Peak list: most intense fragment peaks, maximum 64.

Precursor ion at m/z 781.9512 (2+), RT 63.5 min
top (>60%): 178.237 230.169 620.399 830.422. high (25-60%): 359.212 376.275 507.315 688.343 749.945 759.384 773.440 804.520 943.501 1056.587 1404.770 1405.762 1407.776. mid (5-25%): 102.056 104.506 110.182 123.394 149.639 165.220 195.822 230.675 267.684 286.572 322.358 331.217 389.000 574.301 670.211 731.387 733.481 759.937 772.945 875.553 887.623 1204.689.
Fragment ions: y1 376.275 | y2 507.315 | y3 620.399 | y4 733.481 | y5 804.520 | y6 875.553 | y9 1204.689 | b1 359.212 | b3 574.301 | b4 688.343 | b5 759.384 | b6 830.422 | b7 943.501 | b8 1056.587 | a1 331.217 | a5 731.387 | prec-H2O(2+) 772.945 | prec-NH3(2+) 773.440 | immonium E 102.056 | tag ion 230.169
Match: (tmt)-ETNNAAIIMK(tmt) (prob. 0.99)
Chemical formula: C62[13C]8H121N15[15N]2O20S
Matched intensity: 65%
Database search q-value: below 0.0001
From protein: Glia maturation factor (GMFB, A0ABI7WLN9)
Measured neutral mass: 1561.888 Da

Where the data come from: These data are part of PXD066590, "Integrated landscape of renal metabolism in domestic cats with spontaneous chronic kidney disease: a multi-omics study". Derived from Felis catus. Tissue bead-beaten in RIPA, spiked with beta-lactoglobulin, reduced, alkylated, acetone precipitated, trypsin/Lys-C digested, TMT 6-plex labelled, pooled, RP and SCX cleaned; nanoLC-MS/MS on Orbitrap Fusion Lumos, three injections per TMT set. Experimental condition: material: kidney cortex. Peptides were generated by digestion with trypsin. Instrument of acquisition: Orbitrap Fusion Lumos.